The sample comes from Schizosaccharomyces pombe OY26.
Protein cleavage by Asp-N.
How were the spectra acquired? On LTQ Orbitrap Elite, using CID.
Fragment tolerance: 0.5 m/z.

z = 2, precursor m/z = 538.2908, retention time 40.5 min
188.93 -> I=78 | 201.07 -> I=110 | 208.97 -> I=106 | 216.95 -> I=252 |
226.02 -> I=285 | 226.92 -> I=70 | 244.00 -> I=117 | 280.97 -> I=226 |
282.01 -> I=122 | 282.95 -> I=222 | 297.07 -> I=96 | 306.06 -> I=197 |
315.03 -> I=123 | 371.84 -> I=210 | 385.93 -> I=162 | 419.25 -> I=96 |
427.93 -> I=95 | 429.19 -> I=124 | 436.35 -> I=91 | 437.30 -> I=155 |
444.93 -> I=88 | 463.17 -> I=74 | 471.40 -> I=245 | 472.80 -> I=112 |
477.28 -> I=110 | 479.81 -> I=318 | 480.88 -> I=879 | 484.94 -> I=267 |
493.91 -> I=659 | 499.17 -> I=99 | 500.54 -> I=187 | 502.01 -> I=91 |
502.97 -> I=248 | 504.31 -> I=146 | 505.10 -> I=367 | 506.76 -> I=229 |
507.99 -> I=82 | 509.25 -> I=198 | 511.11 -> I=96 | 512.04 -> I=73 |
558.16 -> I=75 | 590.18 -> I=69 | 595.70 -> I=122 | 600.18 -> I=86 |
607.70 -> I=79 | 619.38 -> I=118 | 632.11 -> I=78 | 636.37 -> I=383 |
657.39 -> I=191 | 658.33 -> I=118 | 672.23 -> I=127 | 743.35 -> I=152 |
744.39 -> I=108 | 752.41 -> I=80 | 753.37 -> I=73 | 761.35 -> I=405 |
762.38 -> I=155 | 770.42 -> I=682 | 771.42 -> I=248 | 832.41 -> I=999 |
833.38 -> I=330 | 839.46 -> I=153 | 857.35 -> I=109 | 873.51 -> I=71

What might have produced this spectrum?
- DKASRVISEA (99%)

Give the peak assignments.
[(201.07, "y2-H2O"), (226.02, "b2-H2O"), (244.00, "b2"), (297.07, "b3-H2O"), (306.06, "y3"), (315.03, "b3"), (419.25, "y4"), (480.88, "y9++"), (493.91, "b9++"), (558.16, "b5"), (657.39, "b6"), (743.35, "y7-H2O"), (752.41, "b7-H2O"), (761.35, "y7"), (762.38, "y7 isotope"), (770.42, "b7"), (771.42, "b7 isotope"), (832.41, "y8"), (833.38, "y8 isotope"), (839.46, "b8-H2O"), (857.35, "b8")]